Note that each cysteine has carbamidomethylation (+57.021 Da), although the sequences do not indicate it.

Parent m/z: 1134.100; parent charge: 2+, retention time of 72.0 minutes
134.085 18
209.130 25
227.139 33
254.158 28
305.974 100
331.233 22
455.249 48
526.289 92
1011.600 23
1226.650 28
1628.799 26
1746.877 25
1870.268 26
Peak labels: 526.289 [b5], 455.249 [b4], 227.139 [b2], 1226.650 [y11], 209.130 [b2-H2O], 331.233 [y3]
Possible identities:
1. [Acetyl]-LAVEALSSLDGDLAGRYYALK, probability 40%

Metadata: organism=Homo sapiens. Sample details: run type: fraction series; material: kidney cortex biopsy, pooled; fraction: gel slice 15. Peptides were produced with trypsin as the protease. Acquisition instrument: Q Exactive HF.